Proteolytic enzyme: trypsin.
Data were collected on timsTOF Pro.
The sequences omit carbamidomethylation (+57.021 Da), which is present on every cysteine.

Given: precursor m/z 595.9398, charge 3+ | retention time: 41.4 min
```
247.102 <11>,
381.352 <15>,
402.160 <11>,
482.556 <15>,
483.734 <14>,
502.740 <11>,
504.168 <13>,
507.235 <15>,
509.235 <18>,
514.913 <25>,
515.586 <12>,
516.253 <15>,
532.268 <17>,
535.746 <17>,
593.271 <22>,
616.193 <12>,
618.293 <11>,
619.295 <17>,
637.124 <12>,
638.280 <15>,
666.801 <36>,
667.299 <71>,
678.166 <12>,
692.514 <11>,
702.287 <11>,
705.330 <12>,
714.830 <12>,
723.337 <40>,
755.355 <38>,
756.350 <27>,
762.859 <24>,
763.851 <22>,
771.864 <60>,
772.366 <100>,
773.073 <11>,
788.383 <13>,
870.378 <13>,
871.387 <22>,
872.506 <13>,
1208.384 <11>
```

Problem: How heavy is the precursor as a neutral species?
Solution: Result 1784.798 Da; calc: (m/z − 1.00728) × 3.

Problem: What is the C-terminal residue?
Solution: That is arginine (R).

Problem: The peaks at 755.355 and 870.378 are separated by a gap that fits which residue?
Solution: With a residue mass of 115.027, aspartate (D) matches the gap of 115.023.

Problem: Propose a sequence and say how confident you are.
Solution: DQPLFDSLDHSPQMR (prob. 99%)

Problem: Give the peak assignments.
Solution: 514.91 is y13 3+, 535.75 is y9 2+, 593.27 is y10 2+, 618.29 is y5, 666.80 is y11 2+, 714.83 is y12-NH3 2+, 723.34 is y12 2+, 755.36 is y6, 762.86 is y13-H2O 2+, 771.86 is y13 2+, 772.37 is y13 2+ isotope, 870.38 is y7